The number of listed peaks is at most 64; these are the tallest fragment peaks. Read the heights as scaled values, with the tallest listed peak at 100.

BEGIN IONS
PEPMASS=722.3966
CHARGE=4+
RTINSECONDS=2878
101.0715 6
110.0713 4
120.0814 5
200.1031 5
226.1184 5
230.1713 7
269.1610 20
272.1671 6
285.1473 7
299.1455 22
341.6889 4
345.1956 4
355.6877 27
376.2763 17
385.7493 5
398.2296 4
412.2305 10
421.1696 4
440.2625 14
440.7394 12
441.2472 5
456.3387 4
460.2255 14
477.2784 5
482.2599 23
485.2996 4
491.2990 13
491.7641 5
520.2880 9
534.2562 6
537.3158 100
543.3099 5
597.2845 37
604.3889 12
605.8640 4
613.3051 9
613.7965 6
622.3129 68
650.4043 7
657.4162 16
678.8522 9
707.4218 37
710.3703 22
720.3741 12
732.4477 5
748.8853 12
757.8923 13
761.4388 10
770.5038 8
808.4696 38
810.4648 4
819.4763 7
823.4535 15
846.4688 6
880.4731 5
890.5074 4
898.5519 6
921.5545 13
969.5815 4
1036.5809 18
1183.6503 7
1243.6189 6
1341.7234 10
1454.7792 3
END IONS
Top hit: [+229.1629]-LISNLQAQLDQAQSEQASQLDK[+229.1629] (probable)
Modifications: a TMT 6/10/11-plex tag on the N-terminus and a TMT 6/10/11-plex tag on K22 | Chemical formula: C117[13C]8H210N32[15N]2O43 | Theoretical neutral mass: 2885.5500 Da | Explained intensity: 14% | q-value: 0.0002 | Source protein: Golgin B1 (Golgb1, G3V6A8) | Protein's organism: Rattus norvegicus
Ion assignments: y1 376.2763, b4 657.4162, y2 491.2990, y3 604.3889, b5 770.5038, whole tag 230.1713, y5 819.4763, imm. Q 101.0715, b6 898.5519, y4 732.4477, y6 890.5074, b2 456.3387, b7 969.5815

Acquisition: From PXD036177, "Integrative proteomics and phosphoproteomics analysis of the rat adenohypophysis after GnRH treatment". Sample origin: Rattus norvegicus. Conditions of this sample: material: adenohypophysis; multiplexed conditions: negative control and GnRH (gonadorelin) treated. Protease for the digest: trypsin. Mass spectrometer Q Exactive HF, fragmentation HCD.